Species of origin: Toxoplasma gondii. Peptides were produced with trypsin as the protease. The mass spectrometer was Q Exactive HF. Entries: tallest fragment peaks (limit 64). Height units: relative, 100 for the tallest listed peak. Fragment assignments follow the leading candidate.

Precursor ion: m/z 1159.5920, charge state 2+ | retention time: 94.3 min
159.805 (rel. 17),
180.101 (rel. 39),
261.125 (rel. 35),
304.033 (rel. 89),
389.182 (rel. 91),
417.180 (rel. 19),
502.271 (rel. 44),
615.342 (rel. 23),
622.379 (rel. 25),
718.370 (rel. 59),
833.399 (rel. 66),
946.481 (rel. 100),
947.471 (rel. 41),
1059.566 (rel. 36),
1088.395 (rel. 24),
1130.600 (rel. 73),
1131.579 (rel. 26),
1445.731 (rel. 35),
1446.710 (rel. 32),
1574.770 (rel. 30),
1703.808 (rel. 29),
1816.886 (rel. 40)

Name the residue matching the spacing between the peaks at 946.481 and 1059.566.
The residue matching the gap of 113.085 is leucine or isoleucine (L/I), residue mass 113.084.

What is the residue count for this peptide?
A total of 20 residues.

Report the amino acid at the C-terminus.
K = lysine.

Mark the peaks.
mz,ion
718.37,y6
833.40,y7
946.48,y8
1059.57,y9
1130.60,y10
1445.73,y13
1574.77,y14
1703.81,y15
1816.89,y16
261.13,b2
389.18,b3
502.27,b4
615.34,b5

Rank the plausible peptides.
1. LM(ox)QLLEEDTVAILDSQLNEK (99%)

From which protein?
Nucleoside-triphosphatase 1 (NTP3, Q27893), residues 152 to 171.

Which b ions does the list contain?
b2, b3, b4 and b5.

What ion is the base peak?
Peak at m/z 946.481, assigned y8: the last 8 residues (LDSQLNEK), charge 1+.